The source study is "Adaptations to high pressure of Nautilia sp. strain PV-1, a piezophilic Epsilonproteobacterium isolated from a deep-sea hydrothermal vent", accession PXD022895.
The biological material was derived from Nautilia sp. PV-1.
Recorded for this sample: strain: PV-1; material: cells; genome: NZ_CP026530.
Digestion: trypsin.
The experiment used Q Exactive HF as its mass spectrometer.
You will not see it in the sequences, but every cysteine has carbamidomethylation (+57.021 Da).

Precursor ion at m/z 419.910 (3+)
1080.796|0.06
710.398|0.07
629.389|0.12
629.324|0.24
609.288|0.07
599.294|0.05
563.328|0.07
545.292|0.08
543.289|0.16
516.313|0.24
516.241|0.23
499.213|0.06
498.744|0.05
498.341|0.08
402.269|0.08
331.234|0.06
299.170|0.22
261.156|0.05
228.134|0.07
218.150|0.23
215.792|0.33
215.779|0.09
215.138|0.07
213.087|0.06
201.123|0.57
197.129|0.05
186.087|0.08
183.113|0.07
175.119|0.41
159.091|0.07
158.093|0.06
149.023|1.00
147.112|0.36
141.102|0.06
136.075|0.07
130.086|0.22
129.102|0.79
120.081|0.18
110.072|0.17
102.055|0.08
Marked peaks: y1+ (147.112), y2+ (218.150), y3+ (331.234), y4+ (402.269), y5+ (516.313), b5+ (516.241), b6+ (629.324), y1-H2O+ (129.102), y1-NH3+ (130.086), y2-NH3+ (201.123), b5-NH3+ (499.213), int(LNA) (299.170), imm E (102.055)
Potential peptides:
1. KSNGEILNAIAK (almost certain)
Modifications: none | Elemental formula: C54H96N16O18 | Calculated mass: 1256.7089 Da | Intensity explained: 48% | Cleavages seen: 7 of 11 | Protein match: Transketolase (tkt, B9L6S7) | Residues: 337-348 | Observed mass: 1256.708 Da